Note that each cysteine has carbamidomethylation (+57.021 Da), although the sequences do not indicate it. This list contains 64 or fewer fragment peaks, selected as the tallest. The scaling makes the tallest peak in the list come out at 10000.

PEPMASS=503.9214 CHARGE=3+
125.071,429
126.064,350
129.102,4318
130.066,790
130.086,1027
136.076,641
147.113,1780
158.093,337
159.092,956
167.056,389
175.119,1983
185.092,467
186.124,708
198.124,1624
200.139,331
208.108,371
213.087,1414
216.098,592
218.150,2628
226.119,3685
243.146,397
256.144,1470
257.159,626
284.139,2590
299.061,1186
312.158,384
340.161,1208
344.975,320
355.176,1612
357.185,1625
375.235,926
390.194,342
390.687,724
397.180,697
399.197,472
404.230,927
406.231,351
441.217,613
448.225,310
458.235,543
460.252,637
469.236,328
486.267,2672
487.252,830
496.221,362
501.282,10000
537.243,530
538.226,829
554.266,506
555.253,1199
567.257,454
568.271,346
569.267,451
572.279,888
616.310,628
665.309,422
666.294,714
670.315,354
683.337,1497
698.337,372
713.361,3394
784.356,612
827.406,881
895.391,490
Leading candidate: PQNTGGKNPDPWAK (very strong)
Elemental formula: C66H100N20O21
Calculated monoisotopic mass: 1508.7372 Da
Explained intensity: 70%
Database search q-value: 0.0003
Protein: Serotransferrin (TF, P02787)
Protein's organism: Homo sapiens
Cleavage: one end was not made by the enzyme
Peak assignments: 147.113 is y1, 218.150 is y2, 404.230 is y3, 501.282 is y4, 616.310 is y5, 713.361 is y6, 357.185 is y6^2+, 827.406 is y7, 226.119 is b2, 340.161 is b3, 555.253 is b6, 399.197 is b8^2+, 129.102 is y1-H2O, 130.086 is y1-NH3, 200.139 is y2-H2O, 698.337 is y13-NH3^2+, 208.108 is b2-H2O, 537.243 is b6-H2O, 538.226 is b6-NH3, 390.194 is b8-H2O^2+, 390.687 is b8-NH3^2+, 198.124 is a2, 185.092 is int(PD-CO), 186.124 is int(GK), 213.087 is int(PD), 216.098 is int(NT), 243.146 is int(KN), 256.144 is int(PW-CO), 284.139 is int(PW), 355.176 is int(PWA), 496.221 is int(PDPW), 567.257 is int(PDPWA), 159.092 is immonium W

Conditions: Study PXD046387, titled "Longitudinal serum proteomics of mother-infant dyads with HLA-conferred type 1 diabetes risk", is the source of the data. The sample was taken from Homo sapiens. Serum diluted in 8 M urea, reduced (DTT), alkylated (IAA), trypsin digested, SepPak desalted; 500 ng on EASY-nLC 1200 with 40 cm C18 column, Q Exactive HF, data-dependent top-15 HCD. Conditions of this sample: material: serum; clinical group: HLA-conferred type 1 diabetes risk; time: time of delivery. Protease used: trypsin. For these measurements the instrument was Q Exactive HF and fragmentation was done by HCD.